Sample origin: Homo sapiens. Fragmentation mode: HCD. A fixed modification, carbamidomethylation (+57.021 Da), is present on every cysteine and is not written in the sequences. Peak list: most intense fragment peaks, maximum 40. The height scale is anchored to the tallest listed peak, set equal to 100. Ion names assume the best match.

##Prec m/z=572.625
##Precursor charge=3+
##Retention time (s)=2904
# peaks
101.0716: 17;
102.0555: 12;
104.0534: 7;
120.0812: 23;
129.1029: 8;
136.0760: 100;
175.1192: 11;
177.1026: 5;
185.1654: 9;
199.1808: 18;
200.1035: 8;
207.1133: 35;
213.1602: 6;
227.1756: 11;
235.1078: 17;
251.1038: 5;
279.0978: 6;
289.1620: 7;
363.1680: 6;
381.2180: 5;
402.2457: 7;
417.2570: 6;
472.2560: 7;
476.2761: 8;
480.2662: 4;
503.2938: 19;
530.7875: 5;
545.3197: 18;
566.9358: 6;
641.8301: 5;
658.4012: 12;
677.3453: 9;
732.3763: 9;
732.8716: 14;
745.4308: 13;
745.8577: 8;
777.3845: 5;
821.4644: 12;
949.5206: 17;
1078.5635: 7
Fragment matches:
545.3197  y5
658.4012  y6
200.1035  b3
129.1029  y1-H2O
101.0716  imm(Q)
102.0555  imm(E)
Matches:
#1 AAGSGAGGGGSAEQLDALVK	very weak
#2 YAQAGFEGFKTLNRI as its M+1 isotope	very weak
#3 YAQ[Deamidated]AGFEGFKTLNRI	very weak
Neutral mass: 1714.853 Da